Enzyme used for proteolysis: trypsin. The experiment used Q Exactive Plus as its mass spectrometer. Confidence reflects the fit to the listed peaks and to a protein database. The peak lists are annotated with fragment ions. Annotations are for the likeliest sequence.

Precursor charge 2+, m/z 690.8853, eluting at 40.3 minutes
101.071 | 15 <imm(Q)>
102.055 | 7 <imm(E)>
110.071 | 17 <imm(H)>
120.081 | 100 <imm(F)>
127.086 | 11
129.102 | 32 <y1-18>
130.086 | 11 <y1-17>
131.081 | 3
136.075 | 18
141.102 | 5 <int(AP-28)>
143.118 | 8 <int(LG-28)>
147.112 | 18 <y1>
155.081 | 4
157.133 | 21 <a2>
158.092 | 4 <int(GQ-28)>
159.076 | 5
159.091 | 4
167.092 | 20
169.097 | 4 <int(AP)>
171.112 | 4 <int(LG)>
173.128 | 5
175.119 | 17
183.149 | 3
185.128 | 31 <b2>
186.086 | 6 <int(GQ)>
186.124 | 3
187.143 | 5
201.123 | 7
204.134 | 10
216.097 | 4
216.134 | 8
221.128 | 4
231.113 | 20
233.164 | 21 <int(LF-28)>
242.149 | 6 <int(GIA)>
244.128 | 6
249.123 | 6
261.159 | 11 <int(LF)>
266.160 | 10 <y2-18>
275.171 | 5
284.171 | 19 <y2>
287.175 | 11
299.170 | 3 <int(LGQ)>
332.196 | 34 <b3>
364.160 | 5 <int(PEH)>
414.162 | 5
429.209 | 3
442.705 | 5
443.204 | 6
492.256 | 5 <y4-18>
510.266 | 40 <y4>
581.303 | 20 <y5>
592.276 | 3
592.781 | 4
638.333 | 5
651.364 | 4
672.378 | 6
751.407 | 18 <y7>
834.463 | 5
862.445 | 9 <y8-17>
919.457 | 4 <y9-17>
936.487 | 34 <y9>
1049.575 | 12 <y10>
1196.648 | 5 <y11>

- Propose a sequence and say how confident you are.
  ALFLGQGIAPEHK
P(correct): 0.99

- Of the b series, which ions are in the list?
  b2 and b3.

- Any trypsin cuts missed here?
  No, none.